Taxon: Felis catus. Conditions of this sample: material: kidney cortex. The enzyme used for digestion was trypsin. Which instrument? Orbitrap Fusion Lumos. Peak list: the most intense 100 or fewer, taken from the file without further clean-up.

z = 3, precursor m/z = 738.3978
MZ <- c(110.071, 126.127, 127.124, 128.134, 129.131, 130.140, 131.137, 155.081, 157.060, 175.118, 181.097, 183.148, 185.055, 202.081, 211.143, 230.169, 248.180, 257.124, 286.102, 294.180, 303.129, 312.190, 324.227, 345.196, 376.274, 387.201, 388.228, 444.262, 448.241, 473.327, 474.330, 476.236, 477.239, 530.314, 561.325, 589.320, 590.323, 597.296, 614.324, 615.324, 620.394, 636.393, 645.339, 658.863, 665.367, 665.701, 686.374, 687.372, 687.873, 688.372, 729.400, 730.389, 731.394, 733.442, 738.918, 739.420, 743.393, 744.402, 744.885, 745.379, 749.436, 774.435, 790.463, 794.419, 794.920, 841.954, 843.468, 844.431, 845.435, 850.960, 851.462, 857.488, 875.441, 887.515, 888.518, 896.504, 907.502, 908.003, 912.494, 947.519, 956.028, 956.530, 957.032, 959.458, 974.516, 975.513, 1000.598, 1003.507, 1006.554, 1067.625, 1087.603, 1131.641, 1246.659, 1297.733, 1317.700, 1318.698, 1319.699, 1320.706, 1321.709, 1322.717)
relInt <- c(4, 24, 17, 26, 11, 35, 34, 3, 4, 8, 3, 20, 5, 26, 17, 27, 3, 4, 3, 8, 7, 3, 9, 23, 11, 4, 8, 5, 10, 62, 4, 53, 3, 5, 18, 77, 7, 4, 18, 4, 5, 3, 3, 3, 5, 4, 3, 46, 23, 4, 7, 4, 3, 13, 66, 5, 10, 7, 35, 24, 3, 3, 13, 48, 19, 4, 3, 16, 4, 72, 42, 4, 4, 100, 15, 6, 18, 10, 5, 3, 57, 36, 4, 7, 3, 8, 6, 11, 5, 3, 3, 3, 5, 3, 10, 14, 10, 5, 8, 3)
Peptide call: SNTPILVDGK(tmt)DVMPEVNR
Confidence: secure, 99%
Other possibilities: -
Monoisotopic mass: 2212.1725 Da
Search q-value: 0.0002
Source protein: Glucose-6-phosphate isomerase (GPI, A0ABI7XMM7)
Measured neutral mass: 2212.172 Da
Order not shown by the fragments: S1-N2, V12-M13, P14-E15, V16-N17
Ions assigned: reporter ion 126.127; reporter ion 127.124; reporter ion 128.134; reporter ion 129.131; reporter ion 130.140; reporter ion 131.137; y_1 175.118; b_2-NH3 185.055; b_2 202.081; whole tag 230.169; b_3-NH3 286.102; internal TPI-H2O 294.180; b_3 303.129; internal TPI 312.190; internal PIL 324.227; y_3 388.228; internal DGK(tmt) 530.314; y_5-NH3 597.296; y_5 614.324; y_5 13C 615.324; internal DGK(tmt)D 645.339; y_9^2 658.863; y_10^2 687.372; y_10^2 13C 687.873; y_10^2 13C2 688.372; y_11^2 744.885; y_12^2 794.419; y_12^2 13C 794.920; y_13-H2O^2 841.954; y_7 844.431; y_7 13C 845.435; y_13^2 850.960; y_13^2 13C 851.462; y_14^2 907.502; y_14^2 13C 908.003; y_15-NH3^2 947.519; y_15^2 956.028; y_15^2 13C 956.530; y_15^2 13C2 957.032; y_8 959.458; y_16^2 1006.554